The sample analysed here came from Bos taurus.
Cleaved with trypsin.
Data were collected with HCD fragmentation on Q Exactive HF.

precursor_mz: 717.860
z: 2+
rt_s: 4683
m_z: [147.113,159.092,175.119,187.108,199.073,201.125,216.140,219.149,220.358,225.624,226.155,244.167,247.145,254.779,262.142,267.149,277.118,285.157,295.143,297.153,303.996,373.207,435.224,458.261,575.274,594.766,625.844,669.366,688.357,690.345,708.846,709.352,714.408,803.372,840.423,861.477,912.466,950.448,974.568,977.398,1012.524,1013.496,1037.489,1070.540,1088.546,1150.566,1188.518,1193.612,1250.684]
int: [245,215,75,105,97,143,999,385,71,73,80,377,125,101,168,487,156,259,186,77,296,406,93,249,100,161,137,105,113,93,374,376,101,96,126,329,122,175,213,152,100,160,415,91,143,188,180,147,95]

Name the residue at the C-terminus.
Lysine, K.

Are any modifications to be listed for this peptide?
No, nothing to report.

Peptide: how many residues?
Number of residues: 13.

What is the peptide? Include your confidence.
QGVLSFDLSDPEK, confident, 98%

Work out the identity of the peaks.
mz,ion
147.11,y1+
267.15,b3-H2O+
285.16,b3+
373.21,y3+
575.27,y5+
688.36,y6+
708.85,prec-H2O++
709.35,prec-NH3++
803.37,y7+
950.45,y8+
1037.49,y9+
1150.57,y10+

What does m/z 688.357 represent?
m/z 688.357 represents y6+, namely the last 6 residues (LSDPEK), charge 1+.